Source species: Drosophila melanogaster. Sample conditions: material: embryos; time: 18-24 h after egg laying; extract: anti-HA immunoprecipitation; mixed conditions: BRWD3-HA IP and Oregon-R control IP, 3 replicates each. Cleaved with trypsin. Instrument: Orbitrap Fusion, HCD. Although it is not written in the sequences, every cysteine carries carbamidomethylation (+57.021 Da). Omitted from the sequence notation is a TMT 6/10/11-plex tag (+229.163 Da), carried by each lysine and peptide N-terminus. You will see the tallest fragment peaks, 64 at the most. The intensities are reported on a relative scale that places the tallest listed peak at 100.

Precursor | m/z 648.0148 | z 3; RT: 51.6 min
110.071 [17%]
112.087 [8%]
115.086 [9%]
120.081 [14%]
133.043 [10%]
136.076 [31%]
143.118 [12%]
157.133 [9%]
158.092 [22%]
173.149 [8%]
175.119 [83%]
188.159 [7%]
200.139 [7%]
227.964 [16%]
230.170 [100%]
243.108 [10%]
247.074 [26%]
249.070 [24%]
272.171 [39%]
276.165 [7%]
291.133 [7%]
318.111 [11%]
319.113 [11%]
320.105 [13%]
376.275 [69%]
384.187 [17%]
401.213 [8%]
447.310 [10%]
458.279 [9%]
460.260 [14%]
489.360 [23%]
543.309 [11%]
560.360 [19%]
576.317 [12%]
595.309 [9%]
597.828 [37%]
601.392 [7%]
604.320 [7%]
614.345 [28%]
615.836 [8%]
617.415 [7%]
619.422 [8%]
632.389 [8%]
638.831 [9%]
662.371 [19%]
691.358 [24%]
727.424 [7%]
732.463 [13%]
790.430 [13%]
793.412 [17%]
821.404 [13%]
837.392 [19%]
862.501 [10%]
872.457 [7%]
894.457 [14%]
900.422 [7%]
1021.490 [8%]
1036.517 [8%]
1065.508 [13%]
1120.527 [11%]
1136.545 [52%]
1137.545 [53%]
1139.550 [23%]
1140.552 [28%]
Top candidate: QANALQSQLQEAQQR [strong]
PTMs: only the fixed ones | Formula: C77[13C]4H137N26[15N]O28 | Precursor mass error: -0.3 ppm | Share of listed intensity explained: 25% | Bond coverage: 5 of 14 | Protein: Aluminum tubes, isoform G (alt, Q960Y8) | Organism: Drosophila melanogaster | Neutral mass: 1941.023 Da | Stretches of unproven order: Q1-N3, Q6-Q8, L9-Q14
Annotation: 112.087 -> imm R-17; 158.092 -> y1-17; 175.119 -> y1; 230.170 -> tag ion; 543.309 -> b3; 614.345 -> b4; 691.358 -> y12-18^2+; 727.424 -> b5; 872.457 -> y7